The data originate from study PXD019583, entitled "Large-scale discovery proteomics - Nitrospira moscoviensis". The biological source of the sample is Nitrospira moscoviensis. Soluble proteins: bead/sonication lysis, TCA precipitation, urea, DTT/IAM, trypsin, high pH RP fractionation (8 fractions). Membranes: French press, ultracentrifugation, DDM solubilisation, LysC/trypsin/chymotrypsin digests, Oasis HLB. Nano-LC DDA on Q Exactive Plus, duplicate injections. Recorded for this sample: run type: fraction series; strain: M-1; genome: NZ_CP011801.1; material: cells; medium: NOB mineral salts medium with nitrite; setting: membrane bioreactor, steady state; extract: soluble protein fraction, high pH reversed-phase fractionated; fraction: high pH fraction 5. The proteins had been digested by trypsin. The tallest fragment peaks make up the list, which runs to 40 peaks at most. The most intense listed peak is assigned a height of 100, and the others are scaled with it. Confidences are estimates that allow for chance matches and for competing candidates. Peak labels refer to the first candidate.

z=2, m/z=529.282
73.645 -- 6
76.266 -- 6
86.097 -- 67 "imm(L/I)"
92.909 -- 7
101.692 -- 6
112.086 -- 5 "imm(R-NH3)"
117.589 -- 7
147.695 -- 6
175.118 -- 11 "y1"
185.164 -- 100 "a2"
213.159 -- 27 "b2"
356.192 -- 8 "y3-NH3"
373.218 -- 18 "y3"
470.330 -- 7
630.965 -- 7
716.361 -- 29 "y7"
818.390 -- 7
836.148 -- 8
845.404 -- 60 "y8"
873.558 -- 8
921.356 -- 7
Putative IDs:
#1 LVEGTNAPTR, probability 90%
Molecular formula: C44H76N14O16 | Theoretical neutral mass: 1056.5564 Da | Explained intensity: 80% | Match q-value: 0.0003 | Organism: Nitrospira moscoviensis